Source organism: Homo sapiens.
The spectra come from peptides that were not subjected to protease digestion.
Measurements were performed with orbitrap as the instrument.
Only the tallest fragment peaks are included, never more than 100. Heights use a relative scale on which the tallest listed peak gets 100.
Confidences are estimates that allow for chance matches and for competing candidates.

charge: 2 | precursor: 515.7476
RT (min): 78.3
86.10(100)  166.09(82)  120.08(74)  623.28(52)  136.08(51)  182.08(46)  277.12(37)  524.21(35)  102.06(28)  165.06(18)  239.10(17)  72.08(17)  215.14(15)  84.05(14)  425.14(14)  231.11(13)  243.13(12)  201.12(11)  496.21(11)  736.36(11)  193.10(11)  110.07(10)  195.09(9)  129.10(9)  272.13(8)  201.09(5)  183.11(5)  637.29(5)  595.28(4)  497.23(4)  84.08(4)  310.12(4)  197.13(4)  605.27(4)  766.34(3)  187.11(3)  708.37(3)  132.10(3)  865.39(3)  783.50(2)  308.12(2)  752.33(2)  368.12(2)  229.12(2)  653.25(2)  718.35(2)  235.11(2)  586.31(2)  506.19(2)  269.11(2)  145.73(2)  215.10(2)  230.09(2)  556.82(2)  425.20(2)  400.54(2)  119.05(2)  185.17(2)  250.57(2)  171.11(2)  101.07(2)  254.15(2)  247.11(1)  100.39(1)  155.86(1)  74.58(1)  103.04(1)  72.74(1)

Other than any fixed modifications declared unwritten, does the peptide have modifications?
No, there is none to report.

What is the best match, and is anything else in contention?
GHDDVVLEF - secure

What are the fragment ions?
- imm E-H2O, 84.05
- imm L/I, 86.10
- imm E, 102.06
- imm H, 110.07
- imm F, 120.08
- y1, 166.09
- int. DV-CO, 187.11
- b2, 195.09
- int. DV, 215.10
- int. LE-CO, 215.14
- int. LE, 243.13
- y2-H2O, 277.12
- b3, 310.12
- int. HDD, 368.12
- b4, 425.14
- a5, 496.21
- b5-H2O, 506.19
- b5, 524.21
- a6, 595.28
- b6-H2O, 605.27
- b6, 623.28
- a7, 708.37
- b7-H2O, 718.35
- b7, 736.36

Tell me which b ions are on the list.
b2, b3, b4, b5, b6 and b7.